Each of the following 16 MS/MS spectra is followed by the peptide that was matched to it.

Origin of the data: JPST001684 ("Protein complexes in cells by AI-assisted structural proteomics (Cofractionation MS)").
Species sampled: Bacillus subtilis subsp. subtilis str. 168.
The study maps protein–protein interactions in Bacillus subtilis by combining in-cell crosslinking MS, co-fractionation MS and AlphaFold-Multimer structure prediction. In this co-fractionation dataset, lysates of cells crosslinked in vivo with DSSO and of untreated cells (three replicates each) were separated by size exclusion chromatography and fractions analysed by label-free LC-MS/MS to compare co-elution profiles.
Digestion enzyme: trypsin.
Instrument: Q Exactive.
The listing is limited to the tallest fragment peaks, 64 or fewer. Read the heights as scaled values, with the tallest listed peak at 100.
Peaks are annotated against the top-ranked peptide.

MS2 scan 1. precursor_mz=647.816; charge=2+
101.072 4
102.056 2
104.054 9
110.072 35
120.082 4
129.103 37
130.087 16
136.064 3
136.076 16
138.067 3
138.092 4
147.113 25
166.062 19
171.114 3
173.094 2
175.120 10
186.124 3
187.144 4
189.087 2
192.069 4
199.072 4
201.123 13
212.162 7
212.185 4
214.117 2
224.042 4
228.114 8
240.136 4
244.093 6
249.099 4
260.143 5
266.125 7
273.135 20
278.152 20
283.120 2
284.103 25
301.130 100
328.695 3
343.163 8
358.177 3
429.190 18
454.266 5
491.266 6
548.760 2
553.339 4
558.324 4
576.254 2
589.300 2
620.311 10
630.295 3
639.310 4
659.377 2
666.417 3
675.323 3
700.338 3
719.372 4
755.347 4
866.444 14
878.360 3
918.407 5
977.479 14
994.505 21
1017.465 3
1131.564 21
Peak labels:
y1+ +K: 147.113
y2+ +M: 278.152
y4+ +NV: 491.266
y5+ +E: 620.311
y6+ +V: 719.372
y7+ +F: 866.444
y8+ +Q: 994.505
y9+ +H: 1131.564
b2+ +YH: 301.130
b3+ +Q: 429.190
b4+ +F: 576.254
b5+ +V: 675.323
b7+ +EN: 918.407
b8+ +V: 1017.465
y1-H2O+: 129.103
y1-NH3+: 130.087
y2-H2O+: 260.143
y8-NH3+: 977.479
b2-H2O+: 283.120
a2+: 273.135
prec-NH3++: 639.310
internal NV-CO: 186.124
internal NV: 214.117
internal EN: 244.093
internal HQ: 266.125
internal VEN: 343.163
immonium Q: 101.072
immonium E: 102.056
immonium M: 104.054
immonium H: 110.072
immonium F: 120.082
immonium Y: 136.076
Putative peptide: YHQFVENVMK 0.99
Mods: none

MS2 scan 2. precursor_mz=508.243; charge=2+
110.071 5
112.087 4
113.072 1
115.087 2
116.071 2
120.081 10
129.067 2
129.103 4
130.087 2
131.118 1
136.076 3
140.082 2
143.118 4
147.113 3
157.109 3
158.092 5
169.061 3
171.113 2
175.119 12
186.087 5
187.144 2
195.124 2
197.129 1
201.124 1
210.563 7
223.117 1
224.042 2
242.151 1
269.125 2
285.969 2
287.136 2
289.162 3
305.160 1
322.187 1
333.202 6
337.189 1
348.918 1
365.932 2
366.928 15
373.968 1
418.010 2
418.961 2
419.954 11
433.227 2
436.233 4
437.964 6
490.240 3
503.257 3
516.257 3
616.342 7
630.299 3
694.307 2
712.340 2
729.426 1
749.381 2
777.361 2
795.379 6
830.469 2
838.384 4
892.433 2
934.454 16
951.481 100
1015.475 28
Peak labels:
y1+ +R: 175.119
y2+ +F: 322.187
y3+ +N: 436.233
y5+ +FE: 712.340
b5+: 694.307
y1-H2O+: 157.109
y1-NH3+: 158.092
y2-NH3+: 305.160
y6-CH4SO+: 795.379
b4-CH4SO+: 516.257
b5-CH4SO+: 630.299
prec+: 1015.475
immonium R-NH3: 112.087
immonium F: 120.081
Putative peptide: RM(ox)FENFR 0.90
Mods: oxidation on M2

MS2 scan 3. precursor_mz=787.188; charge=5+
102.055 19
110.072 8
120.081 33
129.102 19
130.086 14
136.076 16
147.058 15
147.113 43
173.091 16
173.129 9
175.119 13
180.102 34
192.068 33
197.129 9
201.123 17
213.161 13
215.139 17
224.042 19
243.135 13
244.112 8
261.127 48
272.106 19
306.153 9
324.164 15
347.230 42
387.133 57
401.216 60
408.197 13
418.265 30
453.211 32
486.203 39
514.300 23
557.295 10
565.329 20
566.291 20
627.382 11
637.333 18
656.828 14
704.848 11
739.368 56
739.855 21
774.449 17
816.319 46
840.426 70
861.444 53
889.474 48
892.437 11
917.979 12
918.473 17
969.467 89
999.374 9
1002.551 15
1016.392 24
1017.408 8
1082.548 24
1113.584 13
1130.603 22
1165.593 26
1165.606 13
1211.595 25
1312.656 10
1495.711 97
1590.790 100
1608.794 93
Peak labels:
y1+ +K: 147.113
y3+ +SI: 347.230
y4+ +A: 418.265
y5+ +F: 565.329
y6+ +C[+71.0371]: 739.368
y7+ +T: 840.426
y8+ +E: 969.467
y9+ +I: 1082.548
y10+ +E: 1211.595
b3+ +SVH: 324.164
b4+ +E: 453.211
b5+ +L: 566.291
b6+ +A: 637.333
b13++: 704.848
b14+ +S: 1495.711
b15+ +I: 1608.794
b16++ +I: 861.444
b17++ +L: 917.979
y1-H2O+: 129.102
y1-NH3+: 130.086
y4-NH3++: 201.123
b3-H2O+: 306.153
b14-NH3++: 739.855
b15-H2O+: 1590.790
internal TL-H2O: 197.129
internal TL: 215.139
internal EL: 243.135
internal PC[+71.0371]-CO: 244.112
internal PC[+71.0371]: 272.106
internal PC[+71.0371]D: 387.133
internal PC[+71.0371]DV: 486.203
immonium E: 102.055
immonium H: 110.072
immonium F: 120.081
b17++ isotope: 918.473
Putative peptide: SVHELAGTLDRNDSIILPC[+71.0371]DVTNDAEIETC[+71.0371]FASIK 0.90

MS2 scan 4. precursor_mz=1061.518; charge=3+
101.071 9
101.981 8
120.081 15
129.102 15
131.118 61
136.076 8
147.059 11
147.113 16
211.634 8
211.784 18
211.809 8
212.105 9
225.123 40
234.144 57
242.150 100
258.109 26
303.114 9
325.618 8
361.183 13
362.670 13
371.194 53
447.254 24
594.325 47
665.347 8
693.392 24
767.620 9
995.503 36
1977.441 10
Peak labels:
y1+ +K: 147.113
y2+ +S: 234.144
y4+ +NV: 447.254
y5+ +F: 594.325
y6+ +V: 693.392
y8+ +C[+71.0371]Q: 995.503
b2+ +IQ: 242.150
b3+ +E: 371.194
y1-H2O+: 129.102
b2-NH3+: 225.123
internal QE: 258.109
internal C[+71.0371]Q: 303.114
immonium Q: 101.071
immonium F: 120.081
immonium Y: 136.076
Putative peptide: IQEMEEYILSHGTVSLDELC[+71.0371]QVFNVSK 0.90

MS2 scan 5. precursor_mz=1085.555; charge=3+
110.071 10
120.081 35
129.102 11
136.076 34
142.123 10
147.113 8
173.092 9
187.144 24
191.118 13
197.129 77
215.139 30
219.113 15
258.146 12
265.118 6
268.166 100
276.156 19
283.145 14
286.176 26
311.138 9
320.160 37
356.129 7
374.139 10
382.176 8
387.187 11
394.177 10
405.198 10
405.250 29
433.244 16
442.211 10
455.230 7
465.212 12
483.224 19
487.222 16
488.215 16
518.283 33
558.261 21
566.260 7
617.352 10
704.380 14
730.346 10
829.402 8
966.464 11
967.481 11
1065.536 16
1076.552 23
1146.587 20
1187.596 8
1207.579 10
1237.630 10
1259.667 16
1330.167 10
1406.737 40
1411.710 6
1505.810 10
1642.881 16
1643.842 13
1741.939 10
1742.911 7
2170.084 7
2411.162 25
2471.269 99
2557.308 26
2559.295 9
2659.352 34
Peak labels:
y1+ +K: 147.113
y2+ +E: 276.156
y3+ +E: 405.198
y4+ +L: 518.283
y5+ +V: 617.352
y6+ +S: 704.380
y10+: 1146.587
y11+ +L: 1259.667
y12+ +F: 1406.737
y13+ +V: 1505.810
y14+ +H: 1642.881
y15+ +V: 1741.939
y22+: 2471.269
y24+ +TS: 2659.352
y24++: 1330.167
y25++ +Y: 1411.710
b2+ +IT: 215.139
b3+ +A: 286.176
b4+ +F: 433.244
y1-H2O+: 129.102
y2-H2O+: 258.146
y3-H2O+: 387.187
y19-H2O++: 1076.552
b2-H2O+: 197.129
b3-H2O+: 268.166
a2+: 187.144
a4+: 405.250
internal TA: 173.092
internal AF-CO: 191.118
internal AF: 219.113
internal YT: 265.118
internal FY-CO: 283.145
internal FY: 311.138
internal TAF: 320.160
internal AFY: 382.176
internal TAFY: 483.224
internal PGFAD: 488.215
immonium H: 110.071
immonium F: 120.081
immonium Y: 136.076
Putative peptide: ITAFYTSPGFADEIVHVFLAEELSVLEEK 0.99
Mods: none

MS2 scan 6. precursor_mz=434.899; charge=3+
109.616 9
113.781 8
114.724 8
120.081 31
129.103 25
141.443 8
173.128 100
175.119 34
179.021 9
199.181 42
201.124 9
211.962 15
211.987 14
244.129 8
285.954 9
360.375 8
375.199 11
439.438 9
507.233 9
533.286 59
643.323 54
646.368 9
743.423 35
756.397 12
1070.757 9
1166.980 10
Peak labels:
y1+ +R: 175.119
y4+ +NMI: 533.286
y5+ +I: 646.368
y6+ +P: 743.423
b2+ +SL: 201.124
a2+: 173.128
Putative peptide: SLGSNTPINMIR 0.90
Mods: none

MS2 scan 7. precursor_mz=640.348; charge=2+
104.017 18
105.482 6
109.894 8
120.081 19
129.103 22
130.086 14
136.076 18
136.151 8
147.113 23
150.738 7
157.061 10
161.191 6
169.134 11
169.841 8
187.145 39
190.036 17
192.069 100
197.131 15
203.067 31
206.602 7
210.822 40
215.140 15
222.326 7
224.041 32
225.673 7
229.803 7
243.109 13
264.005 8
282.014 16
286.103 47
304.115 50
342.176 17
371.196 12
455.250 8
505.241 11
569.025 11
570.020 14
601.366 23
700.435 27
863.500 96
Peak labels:
y1+ +K: 147.113
y5+: 601.366
y6+ +V: 700.435
y7+ +Y: 863.500
b2+ +SD: 203.067
b3+ +T: 304.115
y1-H2O+: 129.103
y1-NH3+: 130.086
b3-H2O+: 286.103
internal VNQ: 342.176
internal YVNQ: 505.241
immonium Y: 136.076
Putative peptide: SDTIYVNQVLK 0.99
Mods: none

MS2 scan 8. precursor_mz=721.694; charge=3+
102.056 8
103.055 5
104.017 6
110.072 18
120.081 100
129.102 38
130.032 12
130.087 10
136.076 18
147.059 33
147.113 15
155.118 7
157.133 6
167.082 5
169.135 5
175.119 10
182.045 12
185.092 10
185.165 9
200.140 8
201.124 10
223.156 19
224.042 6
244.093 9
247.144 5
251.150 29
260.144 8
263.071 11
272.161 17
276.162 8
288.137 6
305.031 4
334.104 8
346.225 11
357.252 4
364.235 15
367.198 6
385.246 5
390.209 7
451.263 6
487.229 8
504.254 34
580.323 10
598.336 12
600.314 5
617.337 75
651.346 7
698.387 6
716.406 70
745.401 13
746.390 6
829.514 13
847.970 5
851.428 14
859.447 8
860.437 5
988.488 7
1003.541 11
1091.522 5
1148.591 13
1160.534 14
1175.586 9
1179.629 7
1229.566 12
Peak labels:
y1+ +R: 175.119
y3+ +NT: 390.209
y4+ +N: 504.254
y5+ +L: 617.337
y6+ +V: 716.406
y8+ +C[+71.0371]L: 1003.541
y10+ +GD: 1175.586
b2+ +HI: 251.150
b3+ +I: 364.235
b4+ +S: 451.263
b5+ +F: 598.336
b6+ +F: 745.401
b7+ +N: 859.447
b8+ +E: 988.488
b10+ +GD: 1160.534
y4-NH3+: 487.229
y5-NH3+: 600.314
y6-H2O+: 698.387
b3-H2O+: 346.225
b5-H2O+: 580.323
a2+: 223.156
internal IS: 201.124
internal NE: 244.093
internal C[+71.0371]L-CO: 260.144
internal C[+71.0371]L: 288.137
immonium E: 102.056
immonium H: 110.072
immonium F: 120.081
Putative peptide: HIISFFNEGDC[+71.0371]LVLNNTR 0.90

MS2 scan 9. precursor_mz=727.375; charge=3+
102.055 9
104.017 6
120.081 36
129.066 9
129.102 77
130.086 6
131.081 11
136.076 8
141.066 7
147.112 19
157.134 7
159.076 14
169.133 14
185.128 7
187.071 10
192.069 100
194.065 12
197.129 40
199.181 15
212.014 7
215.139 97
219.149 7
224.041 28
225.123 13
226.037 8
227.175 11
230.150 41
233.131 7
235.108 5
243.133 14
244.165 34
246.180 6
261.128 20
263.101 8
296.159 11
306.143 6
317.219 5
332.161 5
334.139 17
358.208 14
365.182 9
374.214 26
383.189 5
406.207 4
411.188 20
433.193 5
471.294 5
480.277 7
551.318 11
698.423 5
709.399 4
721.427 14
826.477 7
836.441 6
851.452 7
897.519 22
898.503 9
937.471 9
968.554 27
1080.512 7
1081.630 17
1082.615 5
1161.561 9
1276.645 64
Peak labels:
y1+ +K: 147.112
y2+ +V: 246.180
y3+ +A: 317.219
y4+ +Y: 480.277
y5+ +A: 551.318
y7+ +GI: 721.427
y8+ +D: 836.441
y10+ +DE: 1080.512
y12+ +PV: 1276.645
b2+ +EI: 243.133
y1-H2O+: 129.102
y1-NH3+: 130.086
y11-H2O+: 1161.561
b2-H2O+: 225.123
b3-H2O+: 296.159
b4-H2O+: 411.188
a1+: 102.055
a2+: 215.139
internal AYA: 306.143
internal ADF: 334.139
immonium F: 120.081
immonium Y: 136.076
Putative peptide: EIADFVTKPVDEDGIAYAVK 0.99
Mods: none

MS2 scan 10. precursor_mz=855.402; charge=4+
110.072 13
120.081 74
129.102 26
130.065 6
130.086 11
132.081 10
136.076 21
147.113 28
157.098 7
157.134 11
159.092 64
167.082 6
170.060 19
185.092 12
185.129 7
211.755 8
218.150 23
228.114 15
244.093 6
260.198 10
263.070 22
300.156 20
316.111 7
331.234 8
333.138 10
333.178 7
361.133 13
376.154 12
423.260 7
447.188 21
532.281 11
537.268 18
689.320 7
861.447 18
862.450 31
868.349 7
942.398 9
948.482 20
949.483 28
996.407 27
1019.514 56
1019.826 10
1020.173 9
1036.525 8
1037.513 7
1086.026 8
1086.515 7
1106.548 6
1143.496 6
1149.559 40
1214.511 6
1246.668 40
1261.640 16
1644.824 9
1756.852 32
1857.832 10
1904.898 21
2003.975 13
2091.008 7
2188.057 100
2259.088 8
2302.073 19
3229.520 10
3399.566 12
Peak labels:
y1+ +K: 147.113
y2+ +A: 218.150
y3+ +I: 331.234
y9+: 1036.525
y11+ +PI: 1246.668
y16+: 1904.898
y17+ +V: 2003.975
y18+ +S: 2091.008
y19+ +P: 2188.057
y20+ +A: 2259.088
y1-H2O+: 129.102
y1-NH3+: 130.086
y9-NH3+: 1019.514
y19-NH3++: 1086.026
b7-NH3+: 868.349
b8-NH3+: 996.407
b10-NH3+: 1214.511
internal PS-CO: 157.098
internal IA-CO: 157.134
internal PS-H2O: 167.082
internal PS: 185.092
internal IA: 185.129
internal DQ: 244.093
internal IGE: 300.156
immonium H: 110.072
immonium F: 120.081
immonium Y: 136.076
immonium W: 159.092
Putative peptide: QPDWDKDQFAPSVYDENHPIGEIYQDIAK 0.90
Mods: none

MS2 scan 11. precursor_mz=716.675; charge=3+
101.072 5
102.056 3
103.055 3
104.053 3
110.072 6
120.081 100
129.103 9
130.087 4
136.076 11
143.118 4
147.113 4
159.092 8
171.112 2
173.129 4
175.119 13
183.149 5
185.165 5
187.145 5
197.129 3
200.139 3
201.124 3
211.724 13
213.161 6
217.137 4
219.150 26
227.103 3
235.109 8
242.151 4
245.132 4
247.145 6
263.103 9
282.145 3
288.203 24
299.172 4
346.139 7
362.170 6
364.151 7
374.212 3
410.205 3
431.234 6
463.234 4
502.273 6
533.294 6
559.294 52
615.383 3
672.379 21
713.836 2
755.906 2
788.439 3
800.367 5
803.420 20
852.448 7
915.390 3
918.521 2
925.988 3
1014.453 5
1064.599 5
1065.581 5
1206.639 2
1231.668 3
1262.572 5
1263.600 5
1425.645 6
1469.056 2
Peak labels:
y1+ +K: 147.113
y4+ +MNA: 463.234
y7+ +HAE: 800.367
y8+ +D: 915.390
y9+ +V: 1014.453
y11+ +TF: 1262.572
y12+ +Y: 1425.645
b2+ +VF: 247.145
b3+ +D: 362.170
y1-H2O+: 129.103
y1-NH3+: 130.087
y2-H2O+: 200.139
y2-NH3+: 201.124
a2+: 219.150
internal DFT-H2O: 346.139
internal DFT: 364.151
immonium E: 102.056
immonium M: 104.053
immonium H: 110.072
immonium F: 120.081
immonium Y: 136.076
Putative peptide: VFDFTIYTFVDHAEMNAK 0.99
Mods: none

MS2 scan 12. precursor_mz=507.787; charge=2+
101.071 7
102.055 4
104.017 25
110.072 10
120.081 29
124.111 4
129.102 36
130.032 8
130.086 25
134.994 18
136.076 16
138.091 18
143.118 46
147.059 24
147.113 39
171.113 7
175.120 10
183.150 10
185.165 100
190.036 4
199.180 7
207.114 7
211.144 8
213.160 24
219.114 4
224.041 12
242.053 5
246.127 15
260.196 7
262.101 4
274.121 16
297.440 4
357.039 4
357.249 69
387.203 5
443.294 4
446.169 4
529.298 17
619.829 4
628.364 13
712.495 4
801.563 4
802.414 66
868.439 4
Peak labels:
y1+ +K: 147.113
y2+ +L: 260.196
y3+ +P: 357.249
y5+ +GD: 529.298
y6+ +V: 628.364
y7+ +C[+71.0371]: 802.414
b2+ +LV: 213.160
b3+ +C[+71.0371]: 387.203
y1-H2O+: 129.102
y1-NH3+: 130.086
a2+: 185.165
internal PL-CO: 183.150
internal PL: 211.144
internal VC[+71.0371]-CO: 246.127
internal VC[+71.0371]: 274.121
internal C[+71.0371]VGD: 446.169
Putative peptide: LVC[+71.0371]VGDPLK 0.90

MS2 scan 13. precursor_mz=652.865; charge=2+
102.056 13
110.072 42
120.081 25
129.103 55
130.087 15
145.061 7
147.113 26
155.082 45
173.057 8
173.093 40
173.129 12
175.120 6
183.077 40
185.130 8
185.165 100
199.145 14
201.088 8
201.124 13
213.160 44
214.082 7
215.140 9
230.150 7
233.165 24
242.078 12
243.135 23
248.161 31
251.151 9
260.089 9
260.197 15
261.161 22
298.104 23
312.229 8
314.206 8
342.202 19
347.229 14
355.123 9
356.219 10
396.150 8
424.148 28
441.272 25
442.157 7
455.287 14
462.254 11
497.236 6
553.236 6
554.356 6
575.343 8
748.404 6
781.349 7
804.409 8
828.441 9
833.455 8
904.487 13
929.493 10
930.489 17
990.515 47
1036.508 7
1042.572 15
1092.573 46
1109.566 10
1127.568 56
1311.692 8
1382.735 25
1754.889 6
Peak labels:
y2+ +KI: 260.197
y8+: 833.455
y9+ +A: 904.487
y11+ +TS: 1092.573
b2+ +LV: 213.160
b3+ +T: 314.206
a2+: 185.165
Putative peptide: LVTSANTGGIMKI 0.90
Mods: none

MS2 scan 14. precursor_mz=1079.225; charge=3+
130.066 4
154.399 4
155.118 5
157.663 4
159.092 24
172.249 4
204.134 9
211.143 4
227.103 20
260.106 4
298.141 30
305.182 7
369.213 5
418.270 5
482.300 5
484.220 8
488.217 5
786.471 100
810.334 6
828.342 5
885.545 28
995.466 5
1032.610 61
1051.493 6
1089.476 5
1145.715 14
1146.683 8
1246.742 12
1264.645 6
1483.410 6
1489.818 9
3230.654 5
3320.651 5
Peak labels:
y2+ +GK: 204.134
y3+ +T: 305.182
y4+ +L: 418.270
y8+: 786.471
y9+ +V: 885.545
y10+ +F: 1032.610
y11+ +I: 1145.715
y12+ +T: 1246.742
y15+ +GGE: 1489.818
b4+: 488.217
b9+: 1051.493
internal PL: 211.143
internal PE: 227.103
internal MQ: 260.106
internal PEA: 298.141
internal PLSA: 369.213
internal PLSAL: 482.300
internal PEAW: 484.220
immonium W: 159.092
Putative peptide: VMQELTEYGLVPEAWGGETIFVPLSALTGK 0.90
Mods: none

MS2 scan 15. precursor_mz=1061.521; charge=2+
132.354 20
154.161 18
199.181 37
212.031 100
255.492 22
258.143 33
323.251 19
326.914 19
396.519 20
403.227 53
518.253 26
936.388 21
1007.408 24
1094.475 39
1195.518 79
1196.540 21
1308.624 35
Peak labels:
y4+: 403.227
y5+ +D: 518.253
y11+: 1094.475
y12+ +T: 1195.518
y2-NH3+: 258.143
a2+: 199.181
Putative peptide: ILSESGLNITSAESMADGAQK 0.90
Mods: none

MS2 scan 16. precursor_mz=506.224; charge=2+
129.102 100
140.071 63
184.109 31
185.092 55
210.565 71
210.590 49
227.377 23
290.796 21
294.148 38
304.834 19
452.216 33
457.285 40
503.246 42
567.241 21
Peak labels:
y2+ +M(ox)K: 294.148
y4+ +GT: 452.216
y5+ +D: 567.241
y1-H2O+: 129.102
y5-CH4SO+: 503.246
Putative peptide: QTSQDGTM(ox)K 0.90
Mods: oxidation on M8